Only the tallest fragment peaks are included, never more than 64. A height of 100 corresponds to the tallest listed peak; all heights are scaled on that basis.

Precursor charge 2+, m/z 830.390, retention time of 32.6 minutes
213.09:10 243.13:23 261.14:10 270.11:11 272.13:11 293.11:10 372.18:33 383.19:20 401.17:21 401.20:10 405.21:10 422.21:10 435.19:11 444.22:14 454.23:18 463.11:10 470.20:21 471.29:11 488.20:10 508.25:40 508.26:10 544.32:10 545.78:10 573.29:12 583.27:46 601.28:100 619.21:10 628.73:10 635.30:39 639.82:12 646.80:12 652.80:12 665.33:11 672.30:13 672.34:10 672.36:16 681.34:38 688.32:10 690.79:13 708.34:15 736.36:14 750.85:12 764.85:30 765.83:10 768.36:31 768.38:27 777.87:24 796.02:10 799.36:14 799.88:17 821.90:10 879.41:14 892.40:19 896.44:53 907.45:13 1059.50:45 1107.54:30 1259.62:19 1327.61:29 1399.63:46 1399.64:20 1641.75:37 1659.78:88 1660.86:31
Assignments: 261.14 -> y2, 681.34 -> y5, 768.38 -> y6, 896.44 -> y7, 1059.50 -> y8, 1259.62 -> y10, 272.13 -> b3, 401.17 -> b4, 488.20 -> b5, 601.28 -> b6, 892.40 -> b8, 1107.54 -> b10, 1399.64 -> b12, 764.85 -> b13++, 243.13 -> y2-H2O, 372.18 -> y3-H2O, 879.41 -> y7-NH3, 470.20 -> b5-H2O, 583.27 -> b6-H2O, 573.29 -> a6, 1659.78 -> precursor, 293.11 -> internal YE
Likeliest peptide: AEAESLYQSKYEEL
Estimated confidence: very strong
Close rivals: none
Modifications: none
Formula: C73H110N16O28
Theoretical neutral mass: 1658.7675 Da
Bond coverage: 10 of 13
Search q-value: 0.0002
From protein: Keratin, type II cytoskeletal 1 (KRT1, P04264)
Position in protein: 367-380
Cleavage: one end was not made by the enzyme
Residues whose order the peaks leave open: A1-A3, Y11-E12

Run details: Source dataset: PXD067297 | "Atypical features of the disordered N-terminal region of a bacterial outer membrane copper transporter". The origin of the sample is Caulobacter vibrioides NA1000. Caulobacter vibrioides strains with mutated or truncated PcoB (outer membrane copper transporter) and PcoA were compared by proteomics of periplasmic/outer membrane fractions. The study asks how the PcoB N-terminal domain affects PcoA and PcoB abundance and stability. Sample details: strain: NA1000; medium: PYE. Digestion enzyme: trypsin. The instrument was timsTOF Pro.